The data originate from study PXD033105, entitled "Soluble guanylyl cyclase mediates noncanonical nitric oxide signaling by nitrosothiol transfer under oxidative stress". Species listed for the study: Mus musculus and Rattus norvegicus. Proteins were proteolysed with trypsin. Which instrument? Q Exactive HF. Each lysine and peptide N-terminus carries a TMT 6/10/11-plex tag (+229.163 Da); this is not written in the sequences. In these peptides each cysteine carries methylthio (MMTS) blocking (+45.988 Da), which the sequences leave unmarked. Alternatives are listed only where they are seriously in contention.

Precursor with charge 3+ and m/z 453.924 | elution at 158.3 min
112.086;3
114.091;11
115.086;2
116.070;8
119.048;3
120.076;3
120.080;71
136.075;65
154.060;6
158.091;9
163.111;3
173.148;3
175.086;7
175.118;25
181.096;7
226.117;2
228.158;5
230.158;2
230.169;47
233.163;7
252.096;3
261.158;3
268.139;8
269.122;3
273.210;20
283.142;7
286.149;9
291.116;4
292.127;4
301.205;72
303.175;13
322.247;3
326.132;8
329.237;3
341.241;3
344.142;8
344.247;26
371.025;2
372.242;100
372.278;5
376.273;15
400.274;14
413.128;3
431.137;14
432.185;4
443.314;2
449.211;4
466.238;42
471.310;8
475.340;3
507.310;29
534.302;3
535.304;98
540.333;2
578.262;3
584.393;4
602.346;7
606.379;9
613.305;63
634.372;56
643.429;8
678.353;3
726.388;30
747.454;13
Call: AAYVLFYQR
Reliability: 99%
Runners-up: -
Elemental formula: C63[13C]4H99N14[15N]O15; Explained intensity: 80%
Identified fragments: 112.086 = imm. R-NH3, 120.080 = imm. F, 136.075 = imm. Y, 158.091 = y1-NH3+, 175.118 = y1+, 230.169 = intact tag, 233.163 = int. LF-CO, 261.158 = int. LF, 273.210 = a1+, 286.149 = y2-NH3+, 292.127 = int. YQ, 301.205 = b1+, 303.175 = y2+, 344.247 = a2+, 372.242 = b2+, 449.211 = y3-NH3+, 466.238 = y3+, 507.310 = a3+, 535.304 = b3+, 606.379 = a4+, 613.305 = y4+, 634.372 = b4+, 726.388 = y5+, 747.454 = b5+